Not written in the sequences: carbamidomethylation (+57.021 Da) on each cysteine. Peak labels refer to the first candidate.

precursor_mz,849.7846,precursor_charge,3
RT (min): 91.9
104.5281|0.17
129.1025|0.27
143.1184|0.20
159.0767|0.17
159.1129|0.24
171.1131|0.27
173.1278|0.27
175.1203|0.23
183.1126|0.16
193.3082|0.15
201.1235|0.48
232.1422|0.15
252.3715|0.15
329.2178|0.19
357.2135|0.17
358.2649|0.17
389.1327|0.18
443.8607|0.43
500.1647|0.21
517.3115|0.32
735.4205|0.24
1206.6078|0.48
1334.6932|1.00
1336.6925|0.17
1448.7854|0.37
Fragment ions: internal GI-CO at 143.1184; internal SA at 159.0767; internal GI at 171.1131; a2 at 173.1278; y1 at 175.1203; b2-H2O at 183.1126; b2 at 201.1235; y2 at 232.1422; a4 at 329.2178; b4 at 357.2135; internal SADD at 389.1327; y5 at 517.3115; y7 at 735.4205; y11 at 1206.6078; y12 at 1334.6932
Match: LSVGIESADDIIKDLDQAFSVVGR
Estimated confidence: 0.90
PTMs: none
Elemental formula: C111H183N29O39
Error: +3.6 ppm
Backbone bonds with an ion: 8 of 23
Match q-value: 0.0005
Protein match: Cys/Met metabolism PLP-dependent enzyme (Modular protein) (FUT82_05550, A0A0B7GZS7)
Measured neutral mass: 2546.332 Da
Residues whose order the peaks leave open: L1-S2, V3-G4, I5-I12, D14-Q17, A18-F19, S20-V22

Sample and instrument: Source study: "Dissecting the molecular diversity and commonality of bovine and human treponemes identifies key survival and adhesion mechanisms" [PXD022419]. The sample: material: cell pellet. The digesting enzyme was trypsin. The mass spectrometer was Q Exactive.